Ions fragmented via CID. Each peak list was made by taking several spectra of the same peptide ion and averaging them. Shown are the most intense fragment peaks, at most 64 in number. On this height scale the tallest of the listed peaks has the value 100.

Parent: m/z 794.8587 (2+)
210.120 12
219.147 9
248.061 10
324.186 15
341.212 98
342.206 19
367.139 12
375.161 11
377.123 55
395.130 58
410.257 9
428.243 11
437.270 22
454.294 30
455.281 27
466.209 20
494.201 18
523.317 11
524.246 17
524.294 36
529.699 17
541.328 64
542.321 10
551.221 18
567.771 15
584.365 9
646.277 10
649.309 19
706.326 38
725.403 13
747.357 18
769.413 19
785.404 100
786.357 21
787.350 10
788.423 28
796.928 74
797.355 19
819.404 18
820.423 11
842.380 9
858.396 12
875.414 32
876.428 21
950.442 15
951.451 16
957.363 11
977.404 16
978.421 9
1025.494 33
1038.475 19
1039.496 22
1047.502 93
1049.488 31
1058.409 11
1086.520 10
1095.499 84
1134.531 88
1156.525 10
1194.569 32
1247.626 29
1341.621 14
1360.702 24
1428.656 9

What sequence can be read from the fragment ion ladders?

The uncharged mass of the precursor at m/z 794.8587 (2+) is 1587.703 Da.

From a start of water plus a proton (19.018), the y ions read from the C-terminal end:
y? 747.357: +728.339 = a gap (residues unknown)
y? 875.414: +128.057 = Q
y? 1038.475: +163.061 = Y
y? 1095.499: +57.024 = G
y? 1194.569: +99.070 = V
y? 1341.621: +147.052 = F
y? 1428.656: +87.035 = S
MH+ minus the last y ion: 160.05 = a gap (residues unknown)

Reading the b ions from the N-terminus, with a proton (1.007) as the start:
b? 395.130: +394.123 = a gap (residues unknown)
b? 494.201: +99.071 = V
b? 551.221: +57.020 = G
b? 957.363: +406.142 = a gap (residues unknown)
b? 1058.409: +101.046 = T
Subtract the last b ion from the whole peptide (MH+, less water): 512.29 = a gap (residues unknown)

Between the cleavages of b 957.363 and y 747.357, by the precursor mass: 115.00 = D

The steps fix (160.05 Da)SFVGYQDT(512.29 Da), where a mass stands for residues that they leave open.

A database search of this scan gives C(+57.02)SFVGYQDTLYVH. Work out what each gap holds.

- C(+57.02): calculated 160.031, observed 160.05
- LYVH: calculated 512.275, observed 512.29
The whole peptide comes to 1587.703 Da, against 1587.703 measured.

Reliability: firm
What each peak is: 367.139 (a3), 377.123 (b3-H2O), 395.130 (b3), 466.209 (a4), 494.201 (b4), 551.221 (b5), 706.326 (y12-NH3++), 747.357 (y6), 858.396 (y7-NH3), 875.414 (y7), 876.428 (y7 M+1), 957.363 (b8), 1038.475 (y8), 1039.496 (y8 M+1), 1058.409 (b9), 1095.499 (y9), 1194.569 (y10), 1341.621 (y11), 1428.656 (y12)